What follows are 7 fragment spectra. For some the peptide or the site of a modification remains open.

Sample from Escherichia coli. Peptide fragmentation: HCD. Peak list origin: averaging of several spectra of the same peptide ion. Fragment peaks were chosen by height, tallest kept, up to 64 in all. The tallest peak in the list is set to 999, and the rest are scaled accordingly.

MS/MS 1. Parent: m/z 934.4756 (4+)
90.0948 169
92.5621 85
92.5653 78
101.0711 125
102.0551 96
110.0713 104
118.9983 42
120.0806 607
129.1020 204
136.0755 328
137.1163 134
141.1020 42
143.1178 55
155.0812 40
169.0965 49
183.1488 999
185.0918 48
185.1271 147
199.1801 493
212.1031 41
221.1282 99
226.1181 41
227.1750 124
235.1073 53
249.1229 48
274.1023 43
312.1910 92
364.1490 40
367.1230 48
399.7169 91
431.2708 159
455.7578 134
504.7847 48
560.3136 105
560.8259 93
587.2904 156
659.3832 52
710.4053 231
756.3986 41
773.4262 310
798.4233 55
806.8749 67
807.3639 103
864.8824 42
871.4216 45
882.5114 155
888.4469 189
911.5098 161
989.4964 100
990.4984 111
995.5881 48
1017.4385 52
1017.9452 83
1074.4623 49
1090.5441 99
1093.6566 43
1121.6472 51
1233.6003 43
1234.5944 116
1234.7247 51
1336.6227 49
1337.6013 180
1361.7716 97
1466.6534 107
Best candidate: LIPITSQNRIPLLQNGTFDFECGSTTN(+0.98)NVERQK
Confidence in the match: 0.85
Runners-up: something else (confidence 0.15)
Intensity explained: 47%
Assigned peaks: {"y3": 431.27, "y4": 560.31, "y5": 659.38, "y6": 773.43, "y7": 888.45, "y8": 989.50, "y9": 1090.54, "y11": 1234.59, "y12": 1337.60, "y13": 1466.65, "y14++": 807.36, "y15++": 864.88, "y18++": 1017.44, "y19++": 1074.46, "b2": 227.18, "y1-H2O": 129.10, "y6-NH3": 756.40, "y7-NH3": 871.42, "a2": 199.18, "internal PIT": 312.19, "internal TFD": 364.15, "imm(Q)": 101.07, "imm(E)": 102.06, "imm(F)": 120.08, "y8 M+1": 990.50, "y18++ M+1": 1017.95}

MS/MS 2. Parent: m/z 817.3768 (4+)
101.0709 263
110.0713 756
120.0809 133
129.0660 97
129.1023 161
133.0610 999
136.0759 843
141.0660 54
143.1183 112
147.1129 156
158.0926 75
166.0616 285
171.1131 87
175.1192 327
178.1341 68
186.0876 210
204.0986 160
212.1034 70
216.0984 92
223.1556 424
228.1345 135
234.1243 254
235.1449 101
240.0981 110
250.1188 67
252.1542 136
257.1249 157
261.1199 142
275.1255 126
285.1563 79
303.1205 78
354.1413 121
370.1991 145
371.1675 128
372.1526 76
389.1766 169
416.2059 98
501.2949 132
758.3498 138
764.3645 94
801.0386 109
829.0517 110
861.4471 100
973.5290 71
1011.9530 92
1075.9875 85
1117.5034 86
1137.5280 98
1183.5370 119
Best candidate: LHHIMLDIHHAC(+57.02)VEHGGEGEQTNYVQGAN
Confidence in the match: 0.90
Intensity explained: 62%
Assigned peaks: {"y1": 133.06, "y2": 204.10, "y3": 261.12, "y4": 389.18, "b4": 501.29, "b8": 973.53, "b20+++": 758.35, "b21+++": 801.04, "y2-H2O": 186.09, "y4-H2O": 371.17, "y4-NH3": 372.15, "b3-H2O": 370.20, "a2": 223.16, "internal GA": 129.07, "internal TN": 216.10, "internal VQ": 228.13, "internal QGA": 257.12, "internal HH": 275.13, "internal VQG": 285.16, "imm(Q)": 101.07, "imm(H)": 110.07, "imm(Y)": 136.08}

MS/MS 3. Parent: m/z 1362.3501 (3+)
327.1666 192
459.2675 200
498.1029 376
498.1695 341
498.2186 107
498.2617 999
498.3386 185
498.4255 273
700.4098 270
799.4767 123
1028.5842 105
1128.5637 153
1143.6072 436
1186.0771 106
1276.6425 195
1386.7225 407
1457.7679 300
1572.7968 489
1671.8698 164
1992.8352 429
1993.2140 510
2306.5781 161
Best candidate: LADTTTVNGGTVHFKGEVVNAAC(+57.02)AVDAGSVDQTVQLGQVR
Confidence in the match: 0.60
Runners-up: something else (confidence 0.40)
Assigned peaks: {"y4": 459.27, "y6": 700.41, "y7": 799.48, "y9": 1028.58, "y10": 1143.61, "y13": 1386.72, "y14": 1457.77, "y15": 1572.80, "y16": 1671.87}

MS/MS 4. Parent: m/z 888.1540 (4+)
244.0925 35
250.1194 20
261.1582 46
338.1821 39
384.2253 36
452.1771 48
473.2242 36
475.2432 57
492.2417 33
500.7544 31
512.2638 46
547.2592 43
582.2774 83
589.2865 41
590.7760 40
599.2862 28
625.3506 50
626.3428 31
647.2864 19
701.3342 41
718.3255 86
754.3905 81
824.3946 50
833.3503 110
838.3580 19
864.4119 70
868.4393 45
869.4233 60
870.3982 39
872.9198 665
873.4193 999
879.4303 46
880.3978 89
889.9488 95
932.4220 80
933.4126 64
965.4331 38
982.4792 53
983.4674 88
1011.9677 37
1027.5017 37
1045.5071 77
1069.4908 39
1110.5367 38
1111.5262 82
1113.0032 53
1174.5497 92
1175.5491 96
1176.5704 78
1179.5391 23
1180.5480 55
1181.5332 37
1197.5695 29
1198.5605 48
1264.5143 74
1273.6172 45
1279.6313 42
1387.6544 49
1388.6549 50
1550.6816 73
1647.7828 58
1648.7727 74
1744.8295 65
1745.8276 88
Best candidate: LFNHLENNQSQSN(+0.98)GGYPPYN(+0.98)VELVDENHYR
Confidence in the match: 0.90
Intensity explained: 61%
Assigned peaks: {"y2": 338.18, "y3": 475.24, "y4": 589.29, "y5": 718.33, "y6": 833.35, "y7": 932.42, "y8": 1045.51, "y9": 1174.55, "y10": 1273.62, "y11": 1388.65, "y13": 1648.77, "y14": 1745.83, "y14++": 873.42, "y16++": 983.47, "y17++": 1011.97, "y18++": 1069.49, "y19++": 1113.00, "b2": 261.16, "b4": 512.26, "b5": 625.35, "b6": 754.39, "b7": 868.44, "b8": 982.48, "b9": 1110.54, "b10": 1197.57, "b10++": 599.29, "y8-H2O": 1027.50, "y14-H2O++": 864.41, "b8-NH3": 965.43, "b9-NH3++": 547.26, "b10-H2O": 1179.54, "b10-NH3": 1180.55, "b10-NH3++": 590.78, "internal EN": 244.09, "y7 M+1": 933.41, "y9 M+1": 1175.55, "y9 M+2": 1176.57, "b10-NH3 M+1": 1181.53}

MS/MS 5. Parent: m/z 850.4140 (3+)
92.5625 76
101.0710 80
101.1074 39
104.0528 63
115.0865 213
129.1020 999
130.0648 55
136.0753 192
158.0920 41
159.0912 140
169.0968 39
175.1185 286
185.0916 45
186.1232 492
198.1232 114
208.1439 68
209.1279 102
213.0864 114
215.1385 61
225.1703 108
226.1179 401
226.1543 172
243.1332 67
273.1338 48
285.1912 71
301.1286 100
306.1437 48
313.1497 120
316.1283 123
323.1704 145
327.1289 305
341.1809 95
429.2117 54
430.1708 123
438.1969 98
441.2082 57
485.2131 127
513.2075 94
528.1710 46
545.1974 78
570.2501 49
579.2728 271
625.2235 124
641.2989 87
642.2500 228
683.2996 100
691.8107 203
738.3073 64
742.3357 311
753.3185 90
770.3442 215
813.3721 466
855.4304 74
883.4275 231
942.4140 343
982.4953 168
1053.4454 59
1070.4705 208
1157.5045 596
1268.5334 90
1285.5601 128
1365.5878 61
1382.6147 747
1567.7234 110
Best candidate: KPDNWEIVGKPQSQEAYGCMLR
Confidence in the match: 0.99
Intensity explained: 82%
Assigned peaks: {"y1": 175.12, "y5": 579.27, "y6": 742.34, "y7": 813.37, "y8": 942.41, "y9": 1070.47, "y10": 1157.50, "y11": 1285.56, "y12": 1382.61, "y12++": 691.81, "y14": 1567.72, "b2": 226.15, "b3": 341.18, "b5": 641.30, "b6": 770.34, "b7": 883.43, "b8": 982.50, "y1-NH3": 158.09, "y9-NH3": 1053.45, "y10-H2O++": 570.25, "y11-NH3": 1268.53, "y12-NH3": 1365.59, "y12-NH3++": 683.30, "b2-H2O": 208.14, "b2-NH3": 209.13, "b3-H2O": 323.17, "b4-NH3": 438.20, "b6-NH3": 753.32, "a1": 101.11, "a7": 855.43, "internal PD-CO": 185.09, "internal GK": 186.12, "internal PQ-CO": 198.12, "internal PD": 213.09, "internal EI-CO": 215.14, "internal PQ": 226.12, "internal EI": 243.13, "internal NW-CO": 273.13, "internal VGK": 285.19, "internal NW": 301.13, "internal PQS": 313.15, "internal WE": 316.13, "internal PDN": 327.13, "internal WEI": 429.21, "internal NWE": 430.17, "internal PQSQ": 441.21, "internal PDNW": 513.21, "internal DNWE": 545.20, "internal PDNWE": 642.25, "imm(Q)": 101.07, "imm(M)": 104.05, "imm(Y)": 136.08, "imm(W)": 159.09}

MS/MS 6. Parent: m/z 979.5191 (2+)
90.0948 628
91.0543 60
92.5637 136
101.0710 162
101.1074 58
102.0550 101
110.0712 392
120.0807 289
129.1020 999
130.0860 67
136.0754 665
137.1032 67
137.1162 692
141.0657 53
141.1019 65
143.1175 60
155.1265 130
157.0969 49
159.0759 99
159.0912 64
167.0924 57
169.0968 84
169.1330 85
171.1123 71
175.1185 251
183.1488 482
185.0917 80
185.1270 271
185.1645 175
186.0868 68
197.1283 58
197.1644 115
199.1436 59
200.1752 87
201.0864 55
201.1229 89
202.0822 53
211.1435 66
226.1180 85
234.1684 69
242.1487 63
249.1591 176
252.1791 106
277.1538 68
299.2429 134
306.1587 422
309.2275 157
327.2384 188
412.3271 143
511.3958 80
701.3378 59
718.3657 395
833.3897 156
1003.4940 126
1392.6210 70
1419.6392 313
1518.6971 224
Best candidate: KVVIVGCGAQGLN(+0.98)QGLNMR
Confidence in the match: 0.85
Runners-up: something else (confidence 0.15)
Intensity explained: 28%
Assigned peaks: {"y1": 175.12, "y2": 306.16, "y6": 718.37, "y7": 833.39, "y9": 1003.49, "y14": 1419.64, "y15": 1518.70, "b3": 327.24, "y6-NH3": 701.34, "b2-NH3": 211.14, "b3-H2O": 309.23, "a1": 101.11, "a2": 200.18, "a3": 299.24, "imm(Q)": 101.07}

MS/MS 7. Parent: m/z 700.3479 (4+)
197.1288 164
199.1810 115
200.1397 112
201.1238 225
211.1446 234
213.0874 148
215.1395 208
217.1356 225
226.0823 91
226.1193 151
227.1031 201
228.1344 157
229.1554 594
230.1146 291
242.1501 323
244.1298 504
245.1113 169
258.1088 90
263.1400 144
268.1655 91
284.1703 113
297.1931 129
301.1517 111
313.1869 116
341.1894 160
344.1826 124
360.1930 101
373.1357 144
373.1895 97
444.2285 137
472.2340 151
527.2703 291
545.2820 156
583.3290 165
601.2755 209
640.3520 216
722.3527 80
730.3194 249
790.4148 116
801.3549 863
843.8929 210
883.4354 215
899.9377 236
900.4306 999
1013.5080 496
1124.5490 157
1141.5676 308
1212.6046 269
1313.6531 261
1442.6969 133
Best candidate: LGAMATIN(+0.98)QVIDQETAQLVAEEMGHK
Confidence in the match: 0.99
Intensity explained: 65%
Assigned peaks: {"y2": 284.17, "y3": 341.19, "y4": 472.23, "y5": 601.28, "y6": 730.32, "y7": 801.35, "y8": 900.43, "y9": 1013.51, "y10": 1141.57, "y11": 1212.60, "y12": 1313.65, "y13": 1442.70, "y16++": 899.94, "b3": 242.15, "b4": 373.19, "b5": 444.23, "y10-NH3": 1124.55, "b6-H2O": 527.27, "b7-H2O": 640.35, "b9-H2O": 883.44, "internal TI-H2O": 197.13, "internal QV-CO": 200.14, "internal TI": 215.14, "internal QV": 228.13, "internal QE-CO": 230.11, "internal QE": 258.11, "internal TAQ": 301.15, "internal AQL": 313.19, "internal DQE": 373.14}